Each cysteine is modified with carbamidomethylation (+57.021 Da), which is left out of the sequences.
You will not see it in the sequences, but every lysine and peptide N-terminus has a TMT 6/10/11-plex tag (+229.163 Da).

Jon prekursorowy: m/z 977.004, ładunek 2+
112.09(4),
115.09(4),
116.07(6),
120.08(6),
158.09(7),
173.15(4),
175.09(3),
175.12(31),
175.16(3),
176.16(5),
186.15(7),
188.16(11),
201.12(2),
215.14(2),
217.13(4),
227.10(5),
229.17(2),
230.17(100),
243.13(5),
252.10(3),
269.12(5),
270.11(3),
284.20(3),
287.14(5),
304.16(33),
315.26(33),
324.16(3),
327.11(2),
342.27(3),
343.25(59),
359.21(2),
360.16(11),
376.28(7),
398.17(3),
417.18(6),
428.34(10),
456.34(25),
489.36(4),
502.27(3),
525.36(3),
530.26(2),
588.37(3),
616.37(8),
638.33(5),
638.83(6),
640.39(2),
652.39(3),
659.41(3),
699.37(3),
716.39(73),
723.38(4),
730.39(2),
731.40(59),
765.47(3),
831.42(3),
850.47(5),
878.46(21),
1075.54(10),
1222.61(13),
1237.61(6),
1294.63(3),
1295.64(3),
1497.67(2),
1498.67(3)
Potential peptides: {"LICDFPFDGLLEER": "firm"}
Elemental formula: C86[13C]4H138N19[15N]O26S; Monoisotopic mass: 1951.9916 Da; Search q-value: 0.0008
Peak assignments:
112.09 → immonium R-NH3
120.08 → immonium F
158.09 → y1-NH3
175.12 → y1
215.14 → int(LE-CO)
230.17 → cleaved tag
243.13 → int(LE)
284.20 → int(GLL)
287.14 → y2-NH3
304.16 → y2
315.26 → a1
343.25 → b1
360.16 → int(DFP)
417.18 → int(PFDG)
428.34 → a2
456.34 → b2
530.26 → int(PFDGL)
588.37 → a3
616.37 → b3
699.37 → y6-NH3
716.39 → y6
731.40 → b4
831.42 → y7
850.47 → a5
878.46 → b5
1075.54 → y9
1222.61 → y10
1237.61 → b8
1294.63 → b9
1295.64 → b9+i
1497.67 → y12
1498.67 → y12+i

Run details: The sample derives from Mus musculus. Muscle cryosections lysed in SDS, filter-aided digestion with trypsin, TMT10plex labelling, IPG-IEF pH 3.7-4.9 peptide fractionation; nanoLC C18 with DMSO/formic acid gradient, Q Exactive data-dependent top-5 HCD. The sample: strain: C57BL/6 background; material: tibialis anterior muscle; health: mixed: healthy and Duchenne muscular dystrophy models; multiplexed genotypes: wild type, mdx, mdx52 (3 mice each); fraction: IEF fraction 13. Enzyme: trypsin. Spectra were recorded on Q Exactive using HCD fragmentation.